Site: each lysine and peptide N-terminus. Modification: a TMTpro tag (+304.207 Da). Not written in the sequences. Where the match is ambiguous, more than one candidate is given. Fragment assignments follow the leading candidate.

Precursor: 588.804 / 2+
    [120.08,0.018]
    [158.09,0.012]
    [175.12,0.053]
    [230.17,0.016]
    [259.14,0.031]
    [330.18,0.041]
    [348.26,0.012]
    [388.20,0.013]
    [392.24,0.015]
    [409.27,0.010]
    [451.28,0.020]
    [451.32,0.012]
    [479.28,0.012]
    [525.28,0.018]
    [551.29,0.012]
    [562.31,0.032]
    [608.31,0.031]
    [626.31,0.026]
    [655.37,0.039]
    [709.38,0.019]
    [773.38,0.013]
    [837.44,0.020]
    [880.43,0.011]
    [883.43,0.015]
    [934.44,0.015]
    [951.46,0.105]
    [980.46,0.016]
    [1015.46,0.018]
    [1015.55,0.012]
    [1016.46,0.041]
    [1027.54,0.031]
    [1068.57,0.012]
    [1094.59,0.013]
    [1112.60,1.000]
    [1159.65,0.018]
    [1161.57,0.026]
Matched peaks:
y1	175.12
y4	551.29
b1	392.24
b2	479.28
b3	626.31
b4	773.38
y1-NH3	158.09
y2-NH3	259.14
b3-CH4SO	562.31
b4-CH4SO	709.38
b5-CH4SO	837.44
b5-H2O	883.43
a2	451.28
imm F	120.08
Possible identities: {"SSM(+15.99)FQTR": "probable"}
Monoisotopic mass: 1175.5929 Da | Backbone bonds with an ion: 5 of 6 | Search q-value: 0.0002 | Protein match: Platelet glycoprotein 4 (Cd36, Q08857) | Protein's organism: Mus musculus | Precursor neutral mass: 1175.593 Da

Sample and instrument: The biological material was derived from Mus musculus. Experimental condition: strain: C57BL/6J; genotype: wild type; mixed in run: ages 6, 15, 24 and 30 months. Protease used: trypsin. Source instrument: Orbitrap Fusion Lumos.